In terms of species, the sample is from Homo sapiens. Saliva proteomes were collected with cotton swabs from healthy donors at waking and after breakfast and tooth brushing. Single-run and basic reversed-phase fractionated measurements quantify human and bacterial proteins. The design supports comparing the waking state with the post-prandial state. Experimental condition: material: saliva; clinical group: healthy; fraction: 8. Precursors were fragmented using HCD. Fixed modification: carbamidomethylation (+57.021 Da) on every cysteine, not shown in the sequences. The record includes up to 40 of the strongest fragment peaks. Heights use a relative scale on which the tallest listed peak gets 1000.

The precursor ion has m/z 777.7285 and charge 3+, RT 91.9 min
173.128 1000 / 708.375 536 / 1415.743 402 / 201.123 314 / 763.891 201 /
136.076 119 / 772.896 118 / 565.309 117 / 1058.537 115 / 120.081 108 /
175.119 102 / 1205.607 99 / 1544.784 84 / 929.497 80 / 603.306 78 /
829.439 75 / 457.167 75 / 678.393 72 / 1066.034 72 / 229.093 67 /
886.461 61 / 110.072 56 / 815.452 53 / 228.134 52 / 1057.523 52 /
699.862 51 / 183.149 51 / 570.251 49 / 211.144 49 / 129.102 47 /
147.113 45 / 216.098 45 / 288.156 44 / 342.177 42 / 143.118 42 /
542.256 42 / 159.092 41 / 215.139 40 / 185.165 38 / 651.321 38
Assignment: SISGTNNLEPLFENHINYLR
Assignment confidence: near certain
PTMs: none
Error: -0.8 ppm
Intensity explained: 91%
Bond coverage: 13 of 19
Protein match: Keratin, type II cytoskeletal 3 (KRT3, P12035)
Location: 240-259
Observed mass: 2330.164 Da
What each peak is:
a2 173.128
y11^2 708.375
y11 1415.743
b2 201.123
y12-18^2 763.891
imm Y 136.076
y12^2 772.896
y4 565.309
y8 1058.537
imm F 120.081
y1 175.119
y9 1205.607
y12 1544.784
y7 929.497
y9^2 603.306
y13^2 829.439
y5 678.393
y18^2 1066.034
int NN 229.093
y14^2 886.461
imm H 110.072
y6 815.452
int NL 228.134
y18-17^2 1057.523
y11-17^2 699.862
int PL-28 183.149
int PL 211.144
int TN 216.098
b3 288.156
int NNL 342.177
b6-18 542.256